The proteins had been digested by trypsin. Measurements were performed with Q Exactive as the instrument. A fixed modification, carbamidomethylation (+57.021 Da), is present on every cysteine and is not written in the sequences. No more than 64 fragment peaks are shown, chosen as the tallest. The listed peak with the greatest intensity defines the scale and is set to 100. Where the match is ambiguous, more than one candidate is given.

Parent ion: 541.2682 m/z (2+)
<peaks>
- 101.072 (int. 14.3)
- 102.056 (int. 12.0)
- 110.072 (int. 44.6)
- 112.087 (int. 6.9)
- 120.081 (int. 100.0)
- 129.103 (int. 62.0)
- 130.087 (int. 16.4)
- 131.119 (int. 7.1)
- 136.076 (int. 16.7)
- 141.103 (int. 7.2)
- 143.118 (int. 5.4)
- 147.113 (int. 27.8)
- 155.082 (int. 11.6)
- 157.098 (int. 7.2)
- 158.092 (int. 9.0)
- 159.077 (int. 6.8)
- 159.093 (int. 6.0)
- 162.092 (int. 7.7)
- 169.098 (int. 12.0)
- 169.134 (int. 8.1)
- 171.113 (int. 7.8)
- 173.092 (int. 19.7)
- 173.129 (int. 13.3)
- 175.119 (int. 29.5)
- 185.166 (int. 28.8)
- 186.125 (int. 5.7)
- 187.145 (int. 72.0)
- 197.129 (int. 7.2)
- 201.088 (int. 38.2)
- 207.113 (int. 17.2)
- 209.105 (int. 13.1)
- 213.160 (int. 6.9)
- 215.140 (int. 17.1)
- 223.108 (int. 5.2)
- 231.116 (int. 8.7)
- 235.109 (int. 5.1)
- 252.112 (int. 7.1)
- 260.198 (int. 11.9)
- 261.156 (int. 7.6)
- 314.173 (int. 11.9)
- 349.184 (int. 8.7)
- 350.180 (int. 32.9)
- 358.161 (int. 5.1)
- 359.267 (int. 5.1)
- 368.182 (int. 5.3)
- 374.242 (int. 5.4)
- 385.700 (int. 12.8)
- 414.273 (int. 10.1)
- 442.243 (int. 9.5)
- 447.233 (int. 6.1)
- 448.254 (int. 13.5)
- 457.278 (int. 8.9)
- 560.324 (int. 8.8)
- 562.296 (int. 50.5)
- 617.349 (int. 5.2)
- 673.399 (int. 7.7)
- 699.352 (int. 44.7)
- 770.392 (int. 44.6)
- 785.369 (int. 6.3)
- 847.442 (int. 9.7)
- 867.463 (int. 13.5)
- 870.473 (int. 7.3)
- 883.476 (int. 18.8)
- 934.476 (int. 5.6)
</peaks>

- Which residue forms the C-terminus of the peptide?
  Lysine, written K.

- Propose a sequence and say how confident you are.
  FSTEEEVIK (90%)

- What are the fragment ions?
  102.056: E immonium
120.081: F immonium
129.103: y1-H2O
130.087: y1-NH3
147.113: y1
207.113: a2
235.109: b2
260.198: y2
359.267: y3
617.349: y5
847.442: y7
934.476: y8